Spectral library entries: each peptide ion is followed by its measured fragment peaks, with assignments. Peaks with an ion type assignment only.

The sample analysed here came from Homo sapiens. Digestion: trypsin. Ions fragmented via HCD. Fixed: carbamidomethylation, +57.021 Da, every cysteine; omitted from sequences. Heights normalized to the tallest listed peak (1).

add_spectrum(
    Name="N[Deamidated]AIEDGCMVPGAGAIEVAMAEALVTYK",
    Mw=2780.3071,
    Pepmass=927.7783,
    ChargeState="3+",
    peak_list={129.102: (0.254, "y1-H2O"), 130.086: (0.176, "y1-NH3"), 136.075: (0.265, "Imm-Y"), 147.112: (0.531, "y1"), 201.124: (0.207, "int. VT"), 215.139: (0.191, "int. IE-CO"), 226.117: (0.196, "int. PGA"), 243.135: (0.319, "int. IE"), 283.140: (0.336, "int. PGAG"), 310.177: (0.196, "y2"), 354.176: (0.354, "int. PGAGA"), 411.222: (0.677, "y3"), 429.202: (0.192, "b4"), 510.291: (0.721, "y4"), 623.368: (0.233, "y5"), 694.412: (0.295, "y6"), 823.446: (0.351, "y7"), 892.313: (0.226, "b8"), 894.487: (0.612, "y8"), 973.370: (0.302, "b9-H2O"), 991.381: (1.000, "b9"), 1025.533: (0.351, "y9"), 1096.567: (0.966, "y10"), 1195.634: (0.308, "y11"), 1324.656: (0.217, "y12")}
)
Estimated confidence: firm

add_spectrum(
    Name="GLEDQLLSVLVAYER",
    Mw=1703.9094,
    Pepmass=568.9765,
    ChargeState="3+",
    peak_list={102.055: (0.054, "Imm-E"), 136.075: (0.214, "Imm-Y"), 143.118: (0.570, "a2"), 171.113: (0.242, "b2"), 175.119: (0.300, "y1"), 185.164: (0.095, "int. VL-CO"), 213.159: (0.065, "int. VL"), 244.093: (0.066, "int. DQ"), 357.178: (0.065, "int. DQL"), 373.136: (0.077, "int. EDQ"), 467.223: (0.308, "y3"), 538.261: (0.911, "y4"), 637.329: (1.000, "y5"), 656.320: (0.064, "b6"), 750.416: (0.650, "y6"), 936.511: (0.360, "y8")}
)
Estimated confidence: firm